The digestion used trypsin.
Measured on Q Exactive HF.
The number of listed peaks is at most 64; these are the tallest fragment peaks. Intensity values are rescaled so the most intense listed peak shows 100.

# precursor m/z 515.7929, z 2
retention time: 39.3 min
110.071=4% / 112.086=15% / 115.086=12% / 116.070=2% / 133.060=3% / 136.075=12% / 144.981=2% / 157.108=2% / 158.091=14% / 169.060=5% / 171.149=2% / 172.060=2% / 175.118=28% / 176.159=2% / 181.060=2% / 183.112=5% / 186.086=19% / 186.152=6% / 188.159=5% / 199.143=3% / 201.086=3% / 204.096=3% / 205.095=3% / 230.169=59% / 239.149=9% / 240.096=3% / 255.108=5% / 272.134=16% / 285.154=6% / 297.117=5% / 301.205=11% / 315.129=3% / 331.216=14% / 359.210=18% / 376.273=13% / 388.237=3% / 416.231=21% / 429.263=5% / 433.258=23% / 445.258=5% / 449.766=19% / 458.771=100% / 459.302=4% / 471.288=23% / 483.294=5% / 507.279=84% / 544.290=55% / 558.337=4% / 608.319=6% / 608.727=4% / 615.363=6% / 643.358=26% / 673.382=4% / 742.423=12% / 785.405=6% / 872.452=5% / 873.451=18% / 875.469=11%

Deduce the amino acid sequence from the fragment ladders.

Precursor neutral mass is 1029.571 Da (m/z 515.7929, charge state 2+).

b ions: N-terminus first, starting mass one proton (1.007):
b1 359.210: +358.203 = E with the terminal +229.16
b2 416.231: +57.021 = G
b3 544.290: +128.059 = Q
b4 643.358: +99.068 = V
b5 742.423: +99.065 = V
Final b -> MH+ less water: 270.14 = maybe N + R; order not shown

So far the sequence reads (+229.16)-EGQVV[gap 270.14], with masses in place of the unread parts.

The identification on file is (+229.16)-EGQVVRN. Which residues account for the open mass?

RN weighs 270.144, for the gap of 270.14.
The peptide's calculated mass is 1029.577 Da.

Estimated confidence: fairly confident
Fragment assignments: 133.060 y1+ +N; 615.363 y5+; 359.210 b1+ +(+229.16)-E; 416.231 b2+ +G; 544.290 b3+ +Q; 643.358 b4+ +V; 742.423 b5+ +V; 449.766 b6++ +R; 272.134 y2-NH3+; 331.216 a1+; 388.237 a2+; 507.279 p-NH3++; 285.154 int(GQV); 112.086 imm. R-NH3; 230.169 tag ion